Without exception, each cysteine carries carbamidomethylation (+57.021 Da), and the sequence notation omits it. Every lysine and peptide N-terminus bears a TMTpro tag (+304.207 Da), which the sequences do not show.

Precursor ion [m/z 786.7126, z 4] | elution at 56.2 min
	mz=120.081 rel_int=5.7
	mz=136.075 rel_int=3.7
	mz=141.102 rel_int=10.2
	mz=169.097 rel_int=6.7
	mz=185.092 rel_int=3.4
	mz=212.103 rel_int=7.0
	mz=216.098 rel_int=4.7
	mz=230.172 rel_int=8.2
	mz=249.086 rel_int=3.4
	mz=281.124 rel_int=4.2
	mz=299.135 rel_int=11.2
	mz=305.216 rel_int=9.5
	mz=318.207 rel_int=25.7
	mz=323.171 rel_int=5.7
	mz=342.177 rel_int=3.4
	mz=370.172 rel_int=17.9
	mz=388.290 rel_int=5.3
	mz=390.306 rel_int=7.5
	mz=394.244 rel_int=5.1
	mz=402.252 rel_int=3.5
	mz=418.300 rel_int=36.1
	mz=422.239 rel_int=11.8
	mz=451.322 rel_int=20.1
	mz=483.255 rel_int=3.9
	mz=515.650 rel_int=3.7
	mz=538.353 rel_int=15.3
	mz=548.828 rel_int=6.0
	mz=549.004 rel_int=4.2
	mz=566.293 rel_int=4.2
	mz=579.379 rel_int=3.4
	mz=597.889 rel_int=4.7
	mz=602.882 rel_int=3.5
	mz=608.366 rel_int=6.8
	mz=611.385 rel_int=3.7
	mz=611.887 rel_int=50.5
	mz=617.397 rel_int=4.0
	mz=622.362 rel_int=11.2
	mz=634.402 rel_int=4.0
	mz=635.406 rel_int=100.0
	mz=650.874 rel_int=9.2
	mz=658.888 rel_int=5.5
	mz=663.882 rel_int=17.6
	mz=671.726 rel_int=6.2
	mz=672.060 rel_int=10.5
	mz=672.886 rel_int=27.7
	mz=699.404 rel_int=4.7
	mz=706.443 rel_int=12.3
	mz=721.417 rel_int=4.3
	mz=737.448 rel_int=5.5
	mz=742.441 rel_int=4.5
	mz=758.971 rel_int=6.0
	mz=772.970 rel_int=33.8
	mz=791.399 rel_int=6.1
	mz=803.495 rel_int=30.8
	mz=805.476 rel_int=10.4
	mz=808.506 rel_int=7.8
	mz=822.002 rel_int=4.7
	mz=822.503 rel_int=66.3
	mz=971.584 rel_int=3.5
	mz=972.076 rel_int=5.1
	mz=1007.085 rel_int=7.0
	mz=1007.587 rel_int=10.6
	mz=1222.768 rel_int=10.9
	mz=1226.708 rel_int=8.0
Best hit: LPTSSKPPGAVPSNALTNPAPSK
Confidence in the match: 0.99
PTMs: only the fixed ones
Precursor error: +1.3 ppm
Matched intensity: 72%
Taxon: Homo sapiens
Peak identities: 451.322 -> y1, 538.353 -> y2, 635.406 -> y3, 318.207 -> y3++, 706.443 -> y4, 803.495 -> y5, 402.252 -> y5++, 418.300 -> b1, 1222.768 -> b6, 611.887 -> b6++, 737.448 -> b9++, 772.970 -> b10++, 822.503 -> b11++, 1007.085 -> b15++, 617.397 -> y3-H2O, 602.882 -> b6-H2O++, 390.306 -> a1, 141.102 -> internal PA-CO, 169.097 -> internal PA, 185.092 -> internal PS, 212.103 -> internal NP, 216.098 -> internal TN, 281.124 -> internal PSN-H2O, 299.135 -> internal PSN, 323.171 -> internal PPGA, 370.172 -> internal PSNA, 422.239 -> internal PPGAV, 483.255 -> internal PSNAL, 805.476 -> internal PTSSK, 305.216 -> intact tag, 1007.587 -> b15++ isotope

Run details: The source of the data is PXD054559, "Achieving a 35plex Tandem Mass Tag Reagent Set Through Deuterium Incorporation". Species of origin: Homo sapiens. Cell lysis in 8 M urea/EPPS, reduction (TCEP), alkylation (iodoacetamide), chloroform-methanol precipitation, Lys-C/trypsin digestion, TMTpro/TMTproD labelling with bridge channel, pooling, Sep-Pak desalting; Orbitrap Exploris 480 / Eclipse LC-MS/MS. The sample: material: cells. The protease here was trypsin. The experiment used HCD for fragmentation.